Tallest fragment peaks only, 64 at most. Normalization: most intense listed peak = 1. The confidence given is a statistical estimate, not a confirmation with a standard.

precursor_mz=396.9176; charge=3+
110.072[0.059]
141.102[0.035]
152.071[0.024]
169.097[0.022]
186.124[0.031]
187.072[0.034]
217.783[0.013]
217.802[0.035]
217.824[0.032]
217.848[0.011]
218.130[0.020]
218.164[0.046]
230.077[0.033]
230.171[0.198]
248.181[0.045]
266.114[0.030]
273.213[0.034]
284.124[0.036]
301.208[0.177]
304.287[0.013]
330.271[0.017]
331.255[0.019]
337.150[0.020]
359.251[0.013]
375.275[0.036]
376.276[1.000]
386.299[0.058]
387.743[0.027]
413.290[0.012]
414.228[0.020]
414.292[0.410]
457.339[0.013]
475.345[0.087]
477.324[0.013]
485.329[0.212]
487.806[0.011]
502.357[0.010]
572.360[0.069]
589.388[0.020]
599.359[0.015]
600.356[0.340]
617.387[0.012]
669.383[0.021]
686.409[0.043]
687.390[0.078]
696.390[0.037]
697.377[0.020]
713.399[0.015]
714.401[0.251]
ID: (tmt)-AIADNVK(tmt) [very strong]
Modified residues: a TMT 6/10/11-plex tag on the N-terminus and a TMT 6/10/11-plex tag on K7
Elemental formula: C47[13C]8H95N11[15N]2O15
Matched intensity: 82%
Backbone bonds with an ion: 6 of 6
Neutral mass: 1187.731 Da
Order taken from the database: none
Fragment ions: AD internal 187.07, DN internal 230.08, cleaved tag 230.17, a1+ 273.21, b1+ 301.21, y1-NH3+ 359.25, y1+ 376.28, a2+ 386.30, b2+ 414.29, a3+ 457.34, y2+ 475.35, b3+ 485.33, y3-NH3+ 572.36, y3+ 589.39, b4+ 600.36, y4-H2O+ 686.41, y4-NH3+ 687.39, b5-H2O+ 696.39, b5-NH3+ 697.38, b5+ 714.40

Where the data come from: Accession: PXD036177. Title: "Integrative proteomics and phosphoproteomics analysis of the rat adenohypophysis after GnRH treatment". Biological source: Rattus norvegicus. The sample: material: adenohypophysis; multiplexed conditions: negative control and GnRH (gonadorelin) treated. Proteins were proteolysed with trypsin. Run on Q Exactive HF, fragmented with HCD.